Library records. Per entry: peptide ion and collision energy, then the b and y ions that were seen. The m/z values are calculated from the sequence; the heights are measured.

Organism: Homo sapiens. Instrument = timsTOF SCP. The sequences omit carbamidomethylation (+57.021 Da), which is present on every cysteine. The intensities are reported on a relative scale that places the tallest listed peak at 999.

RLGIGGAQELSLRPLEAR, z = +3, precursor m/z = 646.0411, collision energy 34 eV
[246.156, 678] y2
[377.222, 612] b8²⁺
[440.298, 133] b4
[441.743, 793] b9²⁺
[527.822, 999] y9²⁺
[585.336, 466] y5
[598.343, 515] b12²⁺
[625.378, 424] b7
[676.394, 781] b13²⁺
[833.965, 212] y16²⁺
[845.984, 381] b16²⁺
[882.479, 442] b9
[890.507, 636] y17²⁺
[995.563, 157] b10

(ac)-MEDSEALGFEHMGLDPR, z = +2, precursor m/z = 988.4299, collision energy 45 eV
[272.172, 999] y2
[387.199, 694] y3
[418.128, 427] b3
[505.160, 328] b4
[557.304, 278] y5
[634.202, 555] b5
[688.345, 505] y6
[705.240, 677] b6
[954.446, 216] y8
[1101.515, 333] y9
[1271.620, 117] y11

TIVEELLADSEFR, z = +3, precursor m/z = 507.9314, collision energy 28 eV
[443.250, 580] b4
[451.230, 849] y3
[538.262, 999] y4
[572.293, 311] b5
[653.289, 956] y5
[685.377, 956] b6
[724.326, 687] y6
[837.410, 849] y7

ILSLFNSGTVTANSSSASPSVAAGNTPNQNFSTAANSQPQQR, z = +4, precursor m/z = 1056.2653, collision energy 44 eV
[314.207, 294] b3
[427.292, 266] b4
[431.236, 202] y3
[464.733, 357] y8²⁺
[500.252, 256] y9²⁺
[528.289, 999] y4
[574.360, 262] b5
[656.347, 351] y5
[688.403, 427] b6
[743.379, 212] y6
[775.435, 247] b7
[857.422, 196] y7
[894.425, 63] y16²⁺
[928.460, 310] y8
[944.948, 316] y17²⁺
[999.497, 288] y9
[1001.970, 240] y18²⁺
[1030.481, 417] y19²⁺
[1032.572, 98] b10
[1065.999, 269] y20²⁺
[1100.544, 215] y10
[1101.518, 231] y21²⁺
[1133.620, 190] b11
[1243.094, 288] y24²⁺

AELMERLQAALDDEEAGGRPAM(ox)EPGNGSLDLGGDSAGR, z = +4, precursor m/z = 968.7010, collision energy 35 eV
[366.685, 144] y8²⁺
[480.741, 473] y10²⁺
[505.237, 375] y5
[521.771, 537] b9²⁺
[552.768, 144] y12²⁺
[562.258, 572] y6
[619.279, 624] y7
[686.826, 473] y15²⁺
[732.363, 202] y8
[847.390, 370] y9
[857.901, 416] b15²⁺
[893.420, 670] b16²⁺
[960.474, 266] y10
[971.498, 433] b8
[1047.506, 179] y11
[1186.054, 999] b22²⁺
[1226.656, 133] b11
[1323.570, 266] y27²⁺

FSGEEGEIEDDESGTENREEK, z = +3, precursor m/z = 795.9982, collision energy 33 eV
[235.108, 567] b2
[292.129, 247] b3
[421.172, 388] b4
[481.731, 121] y8²⁺
[525.247, 519] y9²⁺
[550.214, 529] b5
[561.299, 247] y4
[589.768, 437] y10²⁺
[607.236, 175] b6
[675.342, 306] y5
[704.795, 262] y12²⁺
[736.278, 650] b7
[769.316, 378] y13²⁺
[804.385, 999] y6
[825.858, 650] y14²⁺
[890.379, 543] y15²⁺
[918.890, 713] y16²⁺
[962.454, 112] y8
[983.411, 354] y17²⁺
[1047.933, 441] y18²⁺
[1055.920, 325] b19²⁺
[1076.443, 432] y19²⁺
[1119.959, 194] y20²⁺
[1120.441, 480] b20²⁺
[1582.603, 233] b15

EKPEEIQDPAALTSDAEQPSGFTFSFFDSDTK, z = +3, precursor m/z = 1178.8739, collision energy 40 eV
[248.160, 345] y2
[450.219, 629] y4
[565.246, 492] y5
[711.859, 730] b13²⁺
[712.315, 325] y6
[791.857, 999] y14²⁺
[812.889, 781] b15²⁺
[855.886, 619] y15²⁺
[859.383, 345] y7
[946.415, 243] y8
[955.926, 46] y17²⁺
[969.452, 507] b8
[976.958, 436] b18²⁺
[1056.955, 269] y19²⁺
[1069.000, 355] b20²⁺
[1093.484, 284] y9
[1194.531, 320] y10
[1341.600, 375] y11

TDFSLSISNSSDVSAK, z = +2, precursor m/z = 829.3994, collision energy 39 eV
[305.182, 302] y3
[364.150, 999] b3
[404.250, 391] y4
[451.182, 815] b4
[519.277, 203] y5
[564.266, 537] b5
[606.309, 335] y6
[651.298, 207] b6
[693.341, 627] y7
[764.383, 302] b7
[807.384, 457] y8
[851.415, 429] b8
[894.416, 386] y9
[1007.500, 203] y10
[1052.490, 306] b10
[1094.532, 386] y11
[1207.616, 236] y12
[1294.648, 155] y13

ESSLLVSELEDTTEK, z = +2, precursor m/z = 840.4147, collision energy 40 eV
[304.114, 640] b3
[377.203, 326] y3
[417.198, 494] b4
[478.251, 511] y4
[530.282, 629] b5
[593.278, 488] y5
[629.350, 999] b6
[716.383, 471] b7
[722.320, 758] y6
[835.404, 376] y7
[845.425, 471] b8
[958.509, 505] b9
[964.447, 511] y8
[1051.479, 382] y9
[1150.547, 314] y10
[1263.631, 202] y11

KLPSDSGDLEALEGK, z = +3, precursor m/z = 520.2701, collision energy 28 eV
[333.177, 391] y3
[517.298, 500] y5
[646.341, 999] y6
[659.312, 668] y13²⁺
[759.425, 409] y7
[800.378, 72] b8
[874.452, 343] y8

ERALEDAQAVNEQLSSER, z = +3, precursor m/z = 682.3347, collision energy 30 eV
[304.162, 439] y2
[391.194, 295] y3
[393.193, 733] b7²⁺
[457.222, 625] b8²⁺
[470.272, 323] b4
[478.226, 647] y4
[492.741, 985] b9²⁺
[542.275, 999] b10²⁺
[591.310, 776] y5
[599.315, 489] b5
[663.818, 877] b12²⁺
[666.331, 726] y12²⁺
[714.342, 395] b6
[719.368, 460] y6
[727.847, 676] b13²⁺
[784.389, 560] b14²⁺
[785.379, 560] b7
[844.908, 266] y15²⁺
[848.411, 338] y7
[871.421, 266] b16²⁺
[913.437, 129] b8
[962.454, 510] y8
[984.474, 216] b9
[1061.522, 460] y9
[1083.543, 661] b10
[1132.559, 345] y10
[1197.586, 834] b11

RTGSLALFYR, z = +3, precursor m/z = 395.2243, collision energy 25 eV
[293.669, 645] b6²⁺
[338.182, 358] y2
[485.251, 470] y3
[586.331, 977] b6
[598.335, 309] y4
[699.415, 999] b7

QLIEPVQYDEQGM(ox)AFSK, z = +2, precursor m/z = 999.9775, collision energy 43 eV
[242.150, 500] b2
[355.234, 816] b3
[452.250, 616] y4
[484.277, 999] b4
[656.307, 666] y6
[680.398, 741] b6
[784.366, 516] y7
[913.408, 716] y8
[971.520, 691] b8